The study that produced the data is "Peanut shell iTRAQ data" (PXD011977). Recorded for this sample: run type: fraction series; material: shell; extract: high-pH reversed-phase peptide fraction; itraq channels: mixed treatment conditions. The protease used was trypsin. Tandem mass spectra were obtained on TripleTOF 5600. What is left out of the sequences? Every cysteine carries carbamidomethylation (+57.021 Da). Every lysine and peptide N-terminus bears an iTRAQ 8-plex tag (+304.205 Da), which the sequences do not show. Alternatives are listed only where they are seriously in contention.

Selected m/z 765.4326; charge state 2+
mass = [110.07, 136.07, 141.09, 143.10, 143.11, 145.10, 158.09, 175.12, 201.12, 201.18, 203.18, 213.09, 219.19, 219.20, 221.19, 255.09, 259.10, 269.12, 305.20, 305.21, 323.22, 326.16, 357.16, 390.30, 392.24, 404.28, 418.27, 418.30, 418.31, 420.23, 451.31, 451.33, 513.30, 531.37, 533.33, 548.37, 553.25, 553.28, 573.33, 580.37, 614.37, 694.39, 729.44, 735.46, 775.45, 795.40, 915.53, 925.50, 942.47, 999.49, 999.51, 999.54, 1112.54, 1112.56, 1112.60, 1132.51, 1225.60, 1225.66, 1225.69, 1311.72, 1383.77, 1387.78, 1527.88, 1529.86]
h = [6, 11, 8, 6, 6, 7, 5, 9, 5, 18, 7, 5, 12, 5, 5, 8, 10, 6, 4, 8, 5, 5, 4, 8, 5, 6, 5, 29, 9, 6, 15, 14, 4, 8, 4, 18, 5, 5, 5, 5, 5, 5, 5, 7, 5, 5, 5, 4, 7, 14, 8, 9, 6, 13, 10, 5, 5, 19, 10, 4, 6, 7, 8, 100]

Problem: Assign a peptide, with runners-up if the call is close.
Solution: LIGFIESQYR
Est. probability: 0.99
Other contenders: none in contention

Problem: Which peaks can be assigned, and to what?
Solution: 175.12: y1 +R | 553.28: y4 +SQY | 795.40: y6 +IE | 942.47: y7 +F | 999.49: y8 +G | 1112.56: y9 +I | 418.30: b1 +L | 531.37: b2 +I | 735.46: b4 +GF | 158.09: y1-NH3 | 390.30: a1 | 1529.86: parent | 136.07: imm. Y | 305.21: whole tag

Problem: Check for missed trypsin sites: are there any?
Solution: Missed sites: 0.